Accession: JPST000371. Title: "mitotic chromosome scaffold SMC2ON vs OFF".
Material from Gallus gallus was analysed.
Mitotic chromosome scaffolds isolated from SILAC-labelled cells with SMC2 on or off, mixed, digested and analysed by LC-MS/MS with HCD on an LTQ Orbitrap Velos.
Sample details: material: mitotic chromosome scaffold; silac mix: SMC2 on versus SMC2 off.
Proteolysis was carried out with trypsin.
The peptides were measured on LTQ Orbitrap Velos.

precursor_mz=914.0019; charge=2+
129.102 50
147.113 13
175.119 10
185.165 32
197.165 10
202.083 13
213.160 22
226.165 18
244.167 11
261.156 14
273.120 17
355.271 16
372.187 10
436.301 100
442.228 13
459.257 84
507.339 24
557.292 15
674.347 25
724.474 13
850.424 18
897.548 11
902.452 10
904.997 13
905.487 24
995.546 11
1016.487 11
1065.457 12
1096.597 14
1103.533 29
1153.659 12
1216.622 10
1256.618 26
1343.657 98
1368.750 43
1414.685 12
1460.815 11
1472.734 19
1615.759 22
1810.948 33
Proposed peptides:
1) KLIQGALSNLDSQPTNK, probability 99%
Modifications: none; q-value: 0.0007; Source protein: Nucleolar protein 8 (NOL8, A0A8V1A7W3); Neutral mass: 1825.989 Da
Peak annotations: y1 at 147.113, y2 at 261.156, y4 at 459.257, y6 at 674.347, y8 at 902.452, y10 at 1103.533, y11 at 1216.622, y14 at 1472.734, b3 at 355.271, b7 at 724.474, b11 at 1153.659, b13 at 1368.750, y1-H2O at 129.102, y4-NH3 at 442.228, precursor-H2O++ at 904.997, precursor-NH3++ at 905.487